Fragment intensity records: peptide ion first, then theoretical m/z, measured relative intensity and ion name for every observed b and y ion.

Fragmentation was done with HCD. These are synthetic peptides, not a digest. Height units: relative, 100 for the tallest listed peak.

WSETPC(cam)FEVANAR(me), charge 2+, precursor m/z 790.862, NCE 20
[
274.119 6% (b2)
374.215 2% (y3)
403.161 8% (b3)
445.252 8% (y4)
504.209 47% (b4)
539.261 26% (y9^2+)
544.320 5% (y5)
589.785 14% (y10^2+)
654.306 10% (y11^2+)
673.363 5% (y6)
697.822 8% (y12^2+)
820.431 2% (y7)
980.462 2% (y8)
1077.515 100% (y9)
1136.472 6% (b9)
1178.562 15% (y10)
1307.605 6% (y11)
]

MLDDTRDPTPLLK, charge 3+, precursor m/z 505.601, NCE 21
[
147.113 1% (y1)
245.132 15% (b2)
360.159 2% (b3)
424.184 2% (b7^2+)
470.334 2% (y4)
475.186 5% (b4)
520.809 20% (y9^2+)
578.322 7% (y10^2+)
635.836 100% (y11^2+)
668.434 5% (y6)
692.378 73% (y12^2+)
]

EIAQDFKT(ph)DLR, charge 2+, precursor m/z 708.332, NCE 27
[
175.119 11% (y1)
243.134 13% (b2)
288.203 100% (y2)
403.230 11% (y3)
430.207 5% (y6^2+)
551.750 11% (y8^2+)
557.257 11% (b5)
584.244 6% (y4)
587.269 43% (y9^2+)
643.811 10% (y10^2+)
832.420 7% (b7)
859.407 10% (y6)
974.434 14% (y7)
1128.461 22% (b9)
1173.530 14% (y9)
]

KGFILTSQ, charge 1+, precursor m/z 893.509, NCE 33
[
147.076 14% (y1)
186.124 5% (b2)
234.108 18% (y2)
333.192 28% (b3)
335.156 11% (y3)
446.276 100% (b4)
448.240 7% (y4)
559.360 68% (b5)
561.324 4% (y5)
660.408 28% (b6)
747.440 19% (b7)
]

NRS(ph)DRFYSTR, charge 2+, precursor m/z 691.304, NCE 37
[
175.119 99% (y1)
271.151 100% (b2)
276.167 20% (y2)
363.199 11% (y3)
415.219 25% (y6^2+)
472.733 17% (y7^2+)
526.262 26% (y4)
553.177 17% (b4)
673.330 52% (y5)
829.432 46% (y6)
944.458 13% (y7)
]

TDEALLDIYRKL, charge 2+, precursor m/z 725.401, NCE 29
[
132.102 33% (y1)
217.082 44% (b2)
260.197 22% (y2)
346.124 50% (b3)
416.298 12% (y3)
417.162 76% (b4)
530.246 33% (b5)
552.842 14% (y9^2+)
579.361 33% (y4)
617.364 24% (y10^2+)
643.330 10% (b6)
659.854 9% (b11^2+)
674.877 8% (y11^2+)
692.445 30% (y5)
758.357 7% (b7)
807.472 92% (y6)
920.556 100% (y7)
1033.641 47% (y8)
1104.678 24% (y9)
1190.605 18% (b10)
1233.720 7% (y10)
]

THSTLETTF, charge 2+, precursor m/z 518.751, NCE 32
[
166.086 100% (y1)
239.114 43% (b2)
267.134 46% (y2)
326.146 13% (b3)
335.164 2% (b6^2+)
368.182 3% (y3)
385.688 2% (b7^2+)
427.194 26% (b4)
540.278 29% (b5)
610.308 3% (y5)
669.320 41% (b6)
770.368 18% (b7)
871.416 8% (b8)
]

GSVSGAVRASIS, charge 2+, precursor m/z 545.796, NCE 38
[
106.050 8% (y1)
145.061 8% (b2)
219.134 6% (y2)
244.129 5% (b3)
331.161 7% (b4)
357.698 3% (b8^2+)
393.217 2% (b9^2+)
517.285 1% (y11^2+)
533.304 10% (y5)
632.373 15% (y6)
703.410 12% (y7)
714.389 17% (b8)
760.431 55% (y8)
785.426 7% (b9)
847.463 100% (y9)
872.458 20% (b10)
946.532 4% (y10)
]

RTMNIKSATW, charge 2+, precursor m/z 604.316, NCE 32
[
205.097 53% (y1)
258.156 2% (b2)
306.145 87% (y2)
372.713 3% (b6^2+)
377.182 3% (y3)
389.197 9% (b3)
416.229 28% (b7^2+)
451.747 30% (b8^2+)
464.214 2% (y4)
475.742 2% (y8^2+)
502.271 28% (b9^2+)
503.239 36% (b4)
592.309 15% (y5)
616.324 100% (b5)
705.393 2% (y6)
744.419 95% (b6)
831.451 22% (b7)
902.488 55% (b8)
1003.535 14% (b9)
]

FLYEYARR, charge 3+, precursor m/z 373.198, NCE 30
[
175.119 13% (y1)
261.160 3% (b2)
283.164 17% (y4^2+)
347.685 9% (y5^2+)
402.257 3% (y3)
429.217 100% (y6^2+)
485.759 51% (y7^2+)
565.320 5% (y4)
694.363 5% (y5)
]

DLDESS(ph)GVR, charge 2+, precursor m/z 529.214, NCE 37
[
175.119 100% (y1)
229.118 92% (b2)
274.187 7% (y2)
331.209 48% (y3)
344.145 26% (b3)
498.207 10% (y4)
829.309 53% (y7)
]